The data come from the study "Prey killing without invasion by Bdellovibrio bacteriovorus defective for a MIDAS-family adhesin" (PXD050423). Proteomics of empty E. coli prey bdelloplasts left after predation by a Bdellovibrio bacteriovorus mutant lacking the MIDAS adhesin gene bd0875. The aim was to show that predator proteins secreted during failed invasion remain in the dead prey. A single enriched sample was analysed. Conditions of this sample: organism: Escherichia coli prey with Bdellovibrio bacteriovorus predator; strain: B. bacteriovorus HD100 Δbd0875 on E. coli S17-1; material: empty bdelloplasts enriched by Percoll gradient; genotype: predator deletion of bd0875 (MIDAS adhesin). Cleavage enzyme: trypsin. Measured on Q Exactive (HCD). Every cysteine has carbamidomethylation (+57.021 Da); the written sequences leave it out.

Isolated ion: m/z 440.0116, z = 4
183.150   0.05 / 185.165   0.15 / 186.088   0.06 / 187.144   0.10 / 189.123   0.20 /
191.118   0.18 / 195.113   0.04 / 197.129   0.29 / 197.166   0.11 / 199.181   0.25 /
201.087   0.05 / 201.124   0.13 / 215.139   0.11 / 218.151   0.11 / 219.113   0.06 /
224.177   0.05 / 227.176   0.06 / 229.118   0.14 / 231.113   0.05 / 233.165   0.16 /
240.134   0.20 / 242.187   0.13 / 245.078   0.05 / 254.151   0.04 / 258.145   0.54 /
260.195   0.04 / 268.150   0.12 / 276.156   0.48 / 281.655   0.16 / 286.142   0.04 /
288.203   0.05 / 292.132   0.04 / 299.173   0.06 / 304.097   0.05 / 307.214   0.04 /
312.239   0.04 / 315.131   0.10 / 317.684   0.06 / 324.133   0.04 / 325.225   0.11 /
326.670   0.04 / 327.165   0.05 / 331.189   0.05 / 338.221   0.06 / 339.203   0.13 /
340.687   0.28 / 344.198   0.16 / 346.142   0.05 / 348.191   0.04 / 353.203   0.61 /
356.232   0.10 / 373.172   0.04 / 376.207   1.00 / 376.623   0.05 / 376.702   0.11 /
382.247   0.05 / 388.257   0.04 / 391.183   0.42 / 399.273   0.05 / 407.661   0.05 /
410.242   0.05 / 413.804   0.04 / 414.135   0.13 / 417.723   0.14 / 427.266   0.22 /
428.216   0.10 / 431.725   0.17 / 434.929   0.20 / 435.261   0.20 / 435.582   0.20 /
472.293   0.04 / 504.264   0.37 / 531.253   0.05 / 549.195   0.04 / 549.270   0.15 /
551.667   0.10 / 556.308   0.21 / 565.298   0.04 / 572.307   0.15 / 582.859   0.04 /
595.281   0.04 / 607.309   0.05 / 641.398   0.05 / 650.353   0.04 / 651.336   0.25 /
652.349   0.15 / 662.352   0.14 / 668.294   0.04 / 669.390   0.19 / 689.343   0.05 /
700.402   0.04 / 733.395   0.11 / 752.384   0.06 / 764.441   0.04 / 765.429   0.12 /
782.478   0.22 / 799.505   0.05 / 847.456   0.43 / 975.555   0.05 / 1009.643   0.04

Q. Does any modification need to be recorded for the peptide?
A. Negative.

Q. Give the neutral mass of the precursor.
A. It is 1756.017 Da, since (m/z − 1.00728) × 4 gives that value.

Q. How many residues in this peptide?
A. Residues: 15.

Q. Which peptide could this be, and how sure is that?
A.
#1 KLNAEIIKPVFLDEK, high

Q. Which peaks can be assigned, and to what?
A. b2-H2O = 224.177; b2 = 242.187; y2-H2O = 258.145; y2 = 276.156; LNA internal = 299.173; NAE internal = 315.131; KPV internal = 325.225; b3-H2O = 338.221; b3-NH3 = 339.203; PVF internal = 344.198; b3 = 356.232; y3-H2O = 373.172; y3 = 391.183; a4 = 399.273; b4-NH3 = 410.242; b4 = 427.266; LNAE internal = 428.216; KPVF internal = 472.293; y4 = 504.264; b5 = 556.308; PVFLD internal = 572.307; a6 = 641.398; y5 = 651.336; b6 = 669.390; b7 = 782.478; y7 = 847.456; y8 = 975.555